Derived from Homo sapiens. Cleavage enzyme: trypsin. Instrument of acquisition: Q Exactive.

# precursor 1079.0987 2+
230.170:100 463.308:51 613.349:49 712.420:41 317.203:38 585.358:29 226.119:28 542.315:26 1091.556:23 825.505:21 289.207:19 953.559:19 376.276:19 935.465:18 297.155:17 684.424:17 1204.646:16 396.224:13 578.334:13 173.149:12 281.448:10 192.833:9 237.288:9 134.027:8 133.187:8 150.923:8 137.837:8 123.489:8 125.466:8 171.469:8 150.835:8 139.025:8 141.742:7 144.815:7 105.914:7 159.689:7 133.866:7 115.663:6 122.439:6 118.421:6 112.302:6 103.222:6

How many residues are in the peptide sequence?
16 residues long.

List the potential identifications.
[TMT6plex]-SPQAVLQLGVNNEDSK[TMT6plex] - 0.99

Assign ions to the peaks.
int(PQ)	226.119
intact tag	230.170
a1	289.207
int(PQA)	297.155
b1	317.203
y1	376.276
int(PQAV)	396.224
y2	463.308
b3	542.315
y3	578.334
a4	585.358
b4	613.349
a5	684.424
b5	712.420
b6	825.505
y6	935.465
b7	953.559
y8	1091.556
y9	1204.646